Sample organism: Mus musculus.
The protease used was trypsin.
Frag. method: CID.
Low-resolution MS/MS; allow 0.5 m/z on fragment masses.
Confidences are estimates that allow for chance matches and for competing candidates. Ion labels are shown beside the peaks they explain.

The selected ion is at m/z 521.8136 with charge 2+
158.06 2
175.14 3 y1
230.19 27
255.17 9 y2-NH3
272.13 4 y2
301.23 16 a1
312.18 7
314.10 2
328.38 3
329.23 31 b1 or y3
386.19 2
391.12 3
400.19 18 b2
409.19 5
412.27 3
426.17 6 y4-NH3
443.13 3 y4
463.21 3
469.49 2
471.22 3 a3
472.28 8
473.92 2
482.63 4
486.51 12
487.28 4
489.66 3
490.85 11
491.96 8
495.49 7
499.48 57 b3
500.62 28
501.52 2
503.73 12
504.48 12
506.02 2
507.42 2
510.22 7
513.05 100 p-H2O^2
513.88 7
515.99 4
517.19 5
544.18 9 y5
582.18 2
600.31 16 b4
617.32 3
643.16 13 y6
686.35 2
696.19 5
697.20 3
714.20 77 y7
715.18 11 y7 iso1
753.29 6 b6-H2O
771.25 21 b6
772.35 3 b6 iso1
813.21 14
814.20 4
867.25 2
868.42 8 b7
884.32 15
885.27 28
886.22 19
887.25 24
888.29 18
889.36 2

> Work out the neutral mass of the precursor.
1041.613 Da; that is (m/z − 1.00728) times 2.

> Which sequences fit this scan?
(+229.16)-VAVTNGPR [high]

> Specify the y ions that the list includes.
y1, y2, y4, y5, y6 and y7.

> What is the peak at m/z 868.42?
What appears at m/z 868.42 is b7, namely the first 7 residues (VAVTNGP), charge 1+.

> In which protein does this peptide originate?
Ceramide synthase 4 (Cers4, Q9D6J1), residues 371 to 378.